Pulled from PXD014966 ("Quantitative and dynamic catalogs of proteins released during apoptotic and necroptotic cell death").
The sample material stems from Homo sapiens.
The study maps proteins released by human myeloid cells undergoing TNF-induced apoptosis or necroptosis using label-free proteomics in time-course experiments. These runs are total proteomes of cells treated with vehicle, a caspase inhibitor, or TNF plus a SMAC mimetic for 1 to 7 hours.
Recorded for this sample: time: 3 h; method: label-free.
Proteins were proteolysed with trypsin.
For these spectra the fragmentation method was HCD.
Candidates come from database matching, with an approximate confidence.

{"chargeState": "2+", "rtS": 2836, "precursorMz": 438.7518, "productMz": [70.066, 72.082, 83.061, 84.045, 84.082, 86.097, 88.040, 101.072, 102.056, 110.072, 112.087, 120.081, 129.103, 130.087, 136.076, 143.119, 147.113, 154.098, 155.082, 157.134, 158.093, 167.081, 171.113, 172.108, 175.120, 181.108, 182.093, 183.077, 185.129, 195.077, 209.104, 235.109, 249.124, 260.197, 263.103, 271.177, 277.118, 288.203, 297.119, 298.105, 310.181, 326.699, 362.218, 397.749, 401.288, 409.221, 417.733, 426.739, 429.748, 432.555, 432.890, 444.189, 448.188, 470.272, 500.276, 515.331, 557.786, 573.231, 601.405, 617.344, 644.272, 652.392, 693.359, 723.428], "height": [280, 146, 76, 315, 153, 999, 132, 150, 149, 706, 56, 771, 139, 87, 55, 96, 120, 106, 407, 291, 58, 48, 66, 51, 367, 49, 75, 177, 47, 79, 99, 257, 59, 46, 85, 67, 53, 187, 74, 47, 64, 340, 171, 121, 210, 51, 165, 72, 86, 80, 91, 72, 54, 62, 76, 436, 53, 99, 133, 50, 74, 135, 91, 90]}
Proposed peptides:
#1 GLSPAYLR (likely)
#2 QM(ox)SLLLR (unlikely)
Precursor neutral mass: 875.489 Da
Peaks accounted for for the first candidate: imm. P at 70.066; imm. L/I at 86.097; imm. R-NH3 at 112.087; imm. Y at 136.076; a2 at 143.119; y1-NH3 at 158.093; b2 at 171.113; y1 at 175.120; y2-NH3 at 271.177; y2 at 288.203; y5²⁺ at 310.181; parent-H2O²⁺ at 429.748
Probably co-isolated: QADFEAHNILR, 3+, precursor 438.56. Ions: y3 at 401.288; y4 at 515.331; y5 at 652.392; y6 at 723.428